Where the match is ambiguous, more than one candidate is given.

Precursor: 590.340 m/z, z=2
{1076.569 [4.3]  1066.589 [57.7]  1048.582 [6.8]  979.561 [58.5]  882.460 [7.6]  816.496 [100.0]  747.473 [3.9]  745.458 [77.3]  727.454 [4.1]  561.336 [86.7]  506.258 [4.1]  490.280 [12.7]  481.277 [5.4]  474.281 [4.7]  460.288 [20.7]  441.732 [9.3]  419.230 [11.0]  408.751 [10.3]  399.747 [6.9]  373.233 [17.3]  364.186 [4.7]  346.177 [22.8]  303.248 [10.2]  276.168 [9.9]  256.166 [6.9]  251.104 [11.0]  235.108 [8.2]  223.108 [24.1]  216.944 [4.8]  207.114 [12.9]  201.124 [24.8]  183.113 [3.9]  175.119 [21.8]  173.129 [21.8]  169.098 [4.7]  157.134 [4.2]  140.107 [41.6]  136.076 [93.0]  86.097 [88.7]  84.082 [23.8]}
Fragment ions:
175.119: y1
276.168: y2
460.288: y3
561.336: y4
745.458: y5
373.233: y5^2
816.496: y6
408.751: y6^2
979.561: y7
490.280: y7^2
1066.589: y8
201.124: b2
364.186: b3
727.454: y5-H2O
399.747: y6-H2O^2
481.277: y7-H2O^2
1048.582: y8-H2O
183.113: b2-H2O
346.177: b3-H2O
173.129: a2
207.114: int(YA-CO)
223.108: int(SY-CO)
235.108: int(YA)
251.104: int(SY)
256.166: int(AK(prop))
419.230: int(YAK(prop))
506.258: int(SYAK(prop))
86.097: imm. L/I
136.076: imm. Y
Peptide: ISYAK(prop)TK(prop)TR
P(correct): 90%
Modifications: propionylation on K5 and propionylation on K7 | Chemical formula: C53H90N14O16 | Calculated mass: 1178.6659 Da | Cleavages seen: 8 of 8 | Protein: Large ribosomal subunit protein uL4m (MRPL4, Q9BYD3) | Residues: 109-117 | Taxon: Homo sapiens | Precursor neutral mass: 1178.665 Da | Order not fixed by the main ion series: none

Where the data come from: The sample material stems from Homo sapiens. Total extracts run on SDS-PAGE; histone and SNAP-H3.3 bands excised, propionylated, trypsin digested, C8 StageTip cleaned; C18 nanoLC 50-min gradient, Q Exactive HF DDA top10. Sample conditions: strain: U2OS; material: cells (histone gel bands from total extract). The protein sample was treated with trypsin for digestion. MS/MS on Q Exactive HF, fragmentation by HCD.